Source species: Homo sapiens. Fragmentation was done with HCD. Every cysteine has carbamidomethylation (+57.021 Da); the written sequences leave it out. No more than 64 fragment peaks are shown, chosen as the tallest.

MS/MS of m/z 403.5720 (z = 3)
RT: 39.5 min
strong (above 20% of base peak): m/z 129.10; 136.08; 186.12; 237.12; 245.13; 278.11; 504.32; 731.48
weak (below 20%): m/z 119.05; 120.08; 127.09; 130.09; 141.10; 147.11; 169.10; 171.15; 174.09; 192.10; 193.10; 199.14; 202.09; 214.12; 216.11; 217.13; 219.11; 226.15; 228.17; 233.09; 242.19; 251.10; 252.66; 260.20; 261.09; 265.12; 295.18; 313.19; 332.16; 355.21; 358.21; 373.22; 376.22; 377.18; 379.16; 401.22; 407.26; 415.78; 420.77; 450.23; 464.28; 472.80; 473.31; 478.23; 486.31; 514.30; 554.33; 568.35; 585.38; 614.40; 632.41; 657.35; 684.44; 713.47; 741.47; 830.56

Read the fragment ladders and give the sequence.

The precursor ion at m/z 403.5720 carries charge 3+, so its neutral mass is 1207.694 Da.

Reading the y ions from the C-terminus, with water plus a proton (19.018) as the start:
y1 147.11: +128.09 = K
y2 260.20: +113.09 = L/I
y3 407.26: +147.06 = F
y4 504.32: +97.06 = P
y5 632.41: +128.09 = K
y6 731.48: +99.07 = V
y7 830.56: +99.08 = V
End of the y ladder to MH+: 378.14 = a stretch that the mass alone does not identify

b ladder (N-terminus first), start = proton (1.007):
b2 265.12: +264.11 = possibly T + Y
b3 379.16: +114.04 = N
b4 478.23: +99.07 = V

Reading, N- to C-terminus: [264.11]NVVKPFLK (unresolved stretches are given as masses). Read L as L or I.

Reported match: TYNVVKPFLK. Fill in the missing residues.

The gap of 264.11 is TY, calculated 264.111.
The peptide's calculated mass is 1207.696 Da.

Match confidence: near certain
Interpreted peaks:
* 237.12 = a2
* 504.32 = y4
* 136.08 = imm(Y)
* 186.12 = int NV-CO
* 129.10 = y1-H2O
* 731.48 = y6
* 278.11 = int YN
* 245.13 = int PF
* 632.41 = y5
* 486.31 = y4-H2O
* 358.21 = int PFL
* 147.11 = y1
* 214.12 = int NV
* 130.09 = y1-NH3
* 260.20 = y2
* 217.13 = int PF-CO
* 407.26 = y3
* 265.12 = b2
* 313.19 = int NVV
* 377.18 = int YNV
* 379.16 = b3
* 830.56 = y7
* 171.15 = int VV-CO
* 472.80 = y8++
* 415.78 = y7++
* 554.33 = y9++
* 120.08 = imm(F)
* 464.28 = y8-NH3++
* 242.19 = y2-H2O
* 228.17 = int VK
* 226.15 = int KP
* 252.66 = y4++
* 450.23 = a4
* 373.22 = int KPF
* 478.23 = b4
* 199.14 = int VV